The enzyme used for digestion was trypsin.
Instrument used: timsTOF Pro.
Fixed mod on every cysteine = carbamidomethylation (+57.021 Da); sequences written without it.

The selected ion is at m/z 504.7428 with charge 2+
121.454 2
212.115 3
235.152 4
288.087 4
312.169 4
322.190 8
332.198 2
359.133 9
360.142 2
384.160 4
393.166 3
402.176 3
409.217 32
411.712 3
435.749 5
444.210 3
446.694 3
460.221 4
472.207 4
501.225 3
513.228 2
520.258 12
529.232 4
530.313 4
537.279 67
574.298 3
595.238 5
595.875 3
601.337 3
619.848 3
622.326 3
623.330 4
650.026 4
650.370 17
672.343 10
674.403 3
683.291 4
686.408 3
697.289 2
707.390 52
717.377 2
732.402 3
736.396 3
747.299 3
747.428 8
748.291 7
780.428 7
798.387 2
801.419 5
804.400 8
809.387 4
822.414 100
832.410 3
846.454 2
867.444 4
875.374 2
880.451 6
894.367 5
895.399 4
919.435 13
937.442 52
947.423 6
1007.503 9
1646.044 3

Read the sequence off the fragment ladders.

For precursor m/z 504.7428 and charge 2+: neutral mass 1007.471 Da.

y series | from C-terminus | start H2O + H+ (19.018):
y2 322.190: +303.172 = maybe F + R; order not shown
y3 409.217: +87.027 = S
y4 537.279: +128.062 = Q
y5 650.370: +113.091 = L/I
y6 707.390: +57.020 = G
y7 822.414: +115.024 = D
y8 937.442: +115.028 = D
Final y -> MH+: 71.04 = A

These singly charged ions give only part of the sequence: ADDGLQS<303.172>. L = Leu or Ile.

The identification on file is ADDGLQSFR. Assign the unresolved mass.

303.172 Da is FR, whose residues add up to 303.170.
Peptide mass: 1007.467 Da (calculated).

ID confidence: 0.99
Marked peaks: y7+ 822.41 | y4+ 537.28 | y6+ 707.39 | y8+ 937.44 | y3+ 409.22 | y5+ 650.37 | y8-H2O+ 919.44 | y4-NH3+ 520.26 | y2+ 322.19 | y7-H2O+ 804.40 | y8-H2O++ 460.22 | b5+ 472.21 | DDG internal 288.09 | y7++ 411.71 | a5+ 444.21